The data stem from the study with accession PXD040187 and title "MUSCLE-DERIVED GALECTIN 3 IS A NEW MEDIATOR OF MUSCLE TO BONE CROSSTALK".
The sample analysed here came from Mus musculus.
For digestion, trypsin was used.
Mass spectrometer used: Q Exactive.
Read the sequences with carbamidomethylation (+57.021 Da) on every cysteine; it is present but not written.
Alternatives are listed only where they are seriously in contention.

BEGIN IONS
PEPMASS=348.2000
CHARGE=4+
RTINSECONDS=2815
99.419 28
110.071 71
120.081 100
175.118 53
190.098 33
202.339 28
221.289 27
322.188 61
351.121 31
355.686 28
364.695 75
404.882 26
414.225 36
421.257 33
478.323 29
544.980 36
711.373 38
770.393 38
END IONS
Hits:
#1 HGRYLTVAAVFR | strong
Formula: C64H100N20O15; Calculated mass: 1388.7677 Da; Error: +2.3 ppm; Share of listed intensity explained: 59%; Backbone bonds with an ion: 5 of 11; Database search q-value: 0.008
Ion assignments: 175.118 is y1; 322.188 is y2; 421.257 is y3; 364.695 is b6^2; 414.225 is b7^2; 355.686 is b6-H2O^2; 110.071 is imm H; 120.081 is imm F